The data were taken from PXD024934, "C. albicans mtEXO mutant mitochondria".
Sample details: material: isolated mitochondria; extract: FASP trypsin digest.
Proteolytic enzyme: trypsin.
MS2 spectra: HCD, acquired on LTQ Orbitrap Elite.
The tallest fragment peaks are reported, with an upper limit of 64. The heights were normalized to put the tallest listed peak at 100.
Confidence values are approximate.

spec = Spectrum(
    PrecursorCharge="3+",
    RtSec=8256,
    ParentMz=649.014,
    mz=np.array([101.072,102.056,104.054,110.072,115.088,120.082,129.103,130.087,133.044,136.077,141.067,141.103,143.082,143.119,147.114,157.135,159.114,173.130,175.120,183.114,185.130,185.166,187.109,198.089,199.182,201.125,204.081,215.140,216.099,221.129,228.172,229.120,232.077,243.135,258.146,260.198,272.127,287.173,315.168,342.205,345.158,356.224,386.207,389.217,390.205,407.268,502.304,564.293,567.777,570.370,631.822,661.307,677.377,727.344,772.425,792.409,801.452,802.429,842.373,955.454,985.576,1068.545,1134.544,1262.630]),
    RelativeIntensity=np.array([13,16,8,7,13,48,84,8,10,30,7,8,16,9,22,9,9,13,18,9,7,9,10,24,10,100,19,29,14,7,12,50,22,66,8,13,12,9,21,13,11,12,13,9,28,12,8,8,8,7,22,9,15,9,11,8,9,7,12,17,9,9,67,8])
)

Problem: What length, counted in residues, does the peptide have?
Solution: Length: 16 residues.

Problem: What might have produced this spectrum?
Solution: DLLELVKPNMDLNQFR (99%)

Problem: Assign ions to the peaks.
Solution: 101.072 = imm. Q, 102.056 = imm. E, 104.054 = imm. M, 120.082 = imm. F, 175.120 = y1, 201.125 = a2, 229.120 = b2, 342.205 = b3, 564.293 = y4, 567.777 = y9^2+, 631.822 = y10^2+, 677.377 = y5, 792.409 = y6, 802.429 = y13^2+, 1134.544 = y9, 1262.630 = y10